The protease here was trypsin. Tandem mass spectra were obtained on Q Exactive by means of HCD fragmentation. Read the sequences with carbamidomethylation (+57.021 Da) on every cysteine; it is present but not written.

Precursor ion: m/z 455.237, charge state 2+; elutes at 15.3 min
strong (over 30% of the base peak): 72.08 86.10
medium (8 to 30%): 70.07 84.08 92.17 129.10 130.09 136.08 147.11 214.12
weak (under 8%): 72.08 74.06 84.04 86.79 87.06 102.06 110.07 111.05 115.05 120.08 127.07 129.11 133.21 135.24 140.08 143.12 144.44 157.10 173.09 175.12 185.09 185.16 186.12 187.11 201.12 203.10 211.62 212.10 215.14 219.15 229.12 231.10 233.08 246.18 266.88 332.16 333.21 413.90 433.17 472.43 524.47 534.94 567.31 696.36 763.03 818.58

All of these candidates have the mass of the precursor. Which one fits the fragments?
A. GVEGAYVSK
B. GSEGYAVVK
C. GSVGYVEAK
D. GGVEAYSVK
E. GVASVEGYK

D, peptide GGVEAYSVK. Number of matched b and y ions: 4 for A, 2 for B, 1 for C, 7 for D and 2 for E.

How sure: 0.99
Labelled peaks: 147.11 (y1 +K) | 246.18 (y2 +V) | 333.21 (y3 +S) | 567.31 (y5 +AY) | 696.36 (y6 +E) | 115.05 (b2 +GG) | 214.12 (b3 +V) | 129.10 (y1-H2O) | 130.09 (y1-NH3) | 87.06 (a2) | 186.12 (a3) | 157.10 (internal GV) | 187.11 (internal SV) | 201.12 (internal VE-CO) | 229.12 (internal VE) | 72.08 (immonium V) | 84.04 (immonium E-H2O) | 84.08 (immonium K-NH3) | 102.06 (immonium E) | 136.08 (immonium Y)